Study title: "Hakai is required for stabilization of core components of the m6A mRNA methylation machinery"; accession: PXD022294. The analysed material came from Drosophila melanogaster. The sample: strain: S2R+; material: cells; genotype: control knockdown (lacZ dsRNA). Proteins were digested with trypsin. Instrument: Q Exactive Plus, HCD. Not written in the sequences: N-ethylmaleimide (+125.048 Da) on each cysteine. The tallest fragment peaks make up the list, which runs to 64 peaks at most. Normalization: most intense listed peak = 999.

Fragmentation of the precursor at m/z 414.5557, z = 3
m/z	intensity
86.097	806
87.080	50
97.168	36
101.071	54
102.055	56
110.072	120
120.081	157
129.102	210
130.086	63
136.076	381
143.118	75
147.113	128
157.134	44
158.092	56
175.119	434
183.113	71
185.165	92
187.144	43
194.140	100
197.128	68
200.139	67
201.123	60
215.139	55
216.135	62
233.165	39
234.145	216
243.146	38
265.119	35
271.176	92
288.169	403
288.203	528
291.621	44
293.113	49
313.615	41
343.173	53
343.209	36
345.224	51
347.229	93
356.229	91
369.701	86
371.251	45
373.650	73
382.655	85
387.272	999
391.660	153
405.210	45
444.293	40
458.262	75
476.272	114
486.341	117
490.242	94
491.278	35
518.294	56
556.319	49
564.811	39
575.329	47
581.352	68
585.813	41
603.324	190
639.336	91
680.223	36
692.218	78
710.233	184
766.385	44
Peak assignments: 86.097 [Imm-L/I], 102.055 [Imm-E], 120.081 [Imm-F], 129.102 [y(1)-H2O], 130.086 [y(1)-NH3], 136.076 [Imm-Y], 147.113 [y(1)], 216.135 [y(2)-H2O], 234.145 [y(2)], 343.173 [b(3)], 347.229 [y(3)], 458.262 [y(4)-H2O], 476.272 [y(4)], 490.242 [b(4)], 575.329 [a(5)], 585.813 [y(9) 2+], 603.324 [b(5)], 639.336 [y(5)], 766.385 [b(6)]
First choice: ADRFLYEISK
Estimated confidence: 99%
Mods: none
Theoretical neutral mass: 1240.6452 Da
Precursor mass error: +0.1 ppm
Explained intensity: 37%
Bonds covered: 8 of 9
Species: Drosophila melanogaster
Stretches of unproven order: D2-R3